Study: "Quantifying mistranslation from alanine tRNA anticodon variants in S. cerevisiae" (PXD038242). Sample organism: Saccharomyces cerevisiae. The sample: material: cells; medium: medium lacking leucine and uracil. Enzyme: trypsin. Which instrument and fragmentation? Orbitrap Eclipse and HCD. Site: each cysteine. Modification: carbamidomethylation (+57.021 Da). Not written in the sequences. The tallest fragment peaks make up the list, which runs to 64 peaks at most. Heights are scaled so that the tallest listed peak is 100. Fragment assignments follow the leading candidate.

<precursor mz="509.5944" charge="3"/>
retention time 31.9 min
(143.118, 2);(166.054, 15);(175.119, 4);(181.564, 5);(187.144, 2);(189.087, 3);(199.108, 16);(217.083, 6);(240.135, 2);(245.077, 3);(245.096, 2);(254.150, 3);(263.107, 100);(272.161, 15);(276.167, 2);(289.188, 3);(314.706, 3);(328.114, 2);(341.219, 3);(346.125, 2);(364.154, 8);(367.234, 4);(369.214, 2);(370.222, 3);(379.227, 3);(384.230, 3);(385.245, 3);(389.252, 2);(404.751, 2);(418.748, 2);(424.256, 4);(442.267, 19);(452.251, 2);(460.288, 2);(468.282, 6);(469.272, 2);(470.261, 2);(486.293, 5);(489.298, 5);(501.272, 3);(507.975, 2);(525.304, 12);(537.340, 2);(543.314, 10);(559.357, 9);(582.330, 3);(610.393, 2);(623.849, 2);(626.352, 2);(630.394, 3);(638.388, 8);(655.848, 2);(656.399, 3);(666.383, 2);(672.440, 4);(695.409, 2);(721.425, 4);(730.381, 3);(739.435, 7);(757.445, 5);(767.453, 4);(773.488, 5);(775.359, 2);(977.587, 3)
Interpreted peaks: y1 +R at 175.119, y2 +T at 276.167, y4 +IA at 460.288, y5 +K[Acetyl] at 630.394, y6 +H at 767.453, y6^2+ at 384.230, y8 +PI at 977.587, y8^2+ at 489.298, y10^2+ +GE at 582.330, y11^2+ +M[Oxidation] at 655.848, b2 +SE at 217.083, y11-CH4SO^2+ at 623.849, a2 at 189.087, immonium K(ac) at 143.118
Ranked matches: {"SEM[Oxidation]GEPIHK[Acetyl]IATR": "probable"}
Molecular formula: C64H107N19O22S; Error: +3.6 ppm; Share of listed intensity explained: 12%; Cleavages seen: 8 of 12; Protein match: Fatty acid synthase subunit beta (FAS1, P07149); Protein's organism: Saccharomyces cerevisiae; Precursor neutral mass: 1525.761 Da